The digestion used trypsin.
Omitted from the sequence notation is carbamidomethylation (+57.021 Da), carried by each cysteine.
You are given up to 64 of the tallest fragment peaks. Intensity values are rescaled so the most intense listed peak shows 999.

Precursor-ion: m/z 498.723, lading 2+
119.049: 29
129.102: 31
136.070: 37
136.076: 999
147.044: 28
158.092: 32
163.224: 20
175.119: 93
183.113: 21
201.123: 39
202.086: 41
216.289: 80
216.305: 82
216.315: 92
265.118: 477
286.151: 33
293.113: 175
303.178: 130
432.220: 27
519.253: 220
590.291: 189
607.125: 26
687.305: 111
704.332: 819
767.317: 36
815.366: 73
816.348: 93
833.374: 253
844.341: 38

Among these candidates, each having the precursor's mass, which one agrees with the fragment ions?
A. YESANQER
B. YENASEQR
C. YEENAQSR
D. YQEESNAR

B, YENASEQR.

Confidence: secure
Assignments: 136.076 = imm. Y | 158.092 = y1-NH3 | 175.119 = y1 | 265.118 = a2 | 286.151 = y2-NH3 | 293.113 = b2 | 303.178 = y2 | 432.220 = y3 | 519.253 = y4 | 590.291 = y5 | 687.305 = y6-NH3 | 704.332 = y6 | 815.366 = y7-H2O | 816.348 = y7-NH3 | 833.374 = y7